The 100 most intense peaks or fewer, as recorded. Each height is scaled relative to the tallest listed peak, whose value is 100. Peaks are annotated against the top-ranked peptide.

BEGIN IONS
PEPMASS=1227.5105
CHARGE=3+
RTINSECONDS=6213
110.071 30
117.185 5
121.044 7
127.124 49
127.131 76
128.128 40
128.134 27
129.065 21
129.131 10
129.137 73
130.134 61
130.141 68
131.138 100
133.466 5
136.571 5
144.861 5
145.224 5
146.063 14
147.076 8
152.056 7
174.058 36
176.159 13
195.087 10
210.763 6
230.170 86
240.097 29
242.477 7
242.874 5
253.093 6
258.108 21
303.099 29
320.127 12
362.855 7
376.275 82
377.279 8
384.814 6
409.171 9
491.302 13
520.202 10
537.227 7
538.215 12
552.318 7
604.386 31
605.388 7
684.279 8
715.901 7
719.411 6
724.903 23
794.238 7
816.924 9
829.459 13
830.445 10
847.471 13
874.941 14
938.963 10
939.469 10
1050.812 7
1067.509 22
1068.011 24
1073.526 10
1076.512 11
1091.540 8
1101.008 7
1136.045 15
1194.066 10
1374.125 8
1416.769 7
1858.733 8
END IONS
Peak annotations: 376.275 y1 | 491.302 y2 | 604.386 y3 | 719.411 y4 | 847.471 y5 | 1091.540 y7 | 724.903 y8++ | 174.058 b1 | 303.099 b2 | 829.459 y5-H2O | 830.445 y5-NH3 | 1073.526 y7-H2O | 715.901 y8-H2O++ | 816.924 y10-H3PO4++ | 938.963 y12-H3PO4++ | 1067.509 y15-H3PO4++ | 1136.045 y16-H3PO4++ | 146.063 a1 | 129.065 GA internal | 195.087 HG internal | 240.097 EQ-H2O internal | 253.093 DH internal | 258.108 EQ internal | 110.071 imm H | 230.170 intact tag | 127.124 tag reporter | 127.131 tag reporter | 128.128 tag reporter | 128.134 tag reporter | 129.131 tag reporter | 129.137 tag reporter | 130.134 tag reporter | 130.141 tag reporter | 131.138 tag reporter | 377.279 y1 isotope | 605.388 y3 isotope | 939.469 y12-H3PO4++ isotope | 1068.011 y15-H3PO4++ isotope
Ranking:
- [+42.0106]-MEQLS[+79.9663]DEEIDHGAEEDS[+79.9663]DK[+229.1629]EDQDLDK[+229.1629] (prob. 99%)
Molecular formula: C138[13C]8H230N34[15N]2O68P2S | Calculated monoisotopic mass: 3679.5051 Da | Precursor error: +1.2 ppm | Bonds covered: 9 of 25 | Residues whose order the peaks leave open: Q3-D18, E20-D21

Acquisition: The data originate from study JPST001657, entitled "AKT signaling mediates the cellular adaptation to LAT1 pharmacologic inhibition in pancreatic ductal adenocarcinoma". Sample organism: Homo sapiens. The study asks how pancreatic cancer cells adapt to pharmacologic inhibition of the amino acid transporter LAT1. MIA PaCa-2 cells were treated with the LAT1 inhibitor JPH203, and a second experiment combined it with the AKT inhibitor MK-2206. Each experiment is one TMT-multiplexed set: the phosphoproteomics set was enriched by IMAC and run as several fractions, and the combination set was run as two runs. Protease: trypsin. These spectra were measured on Q Exactive.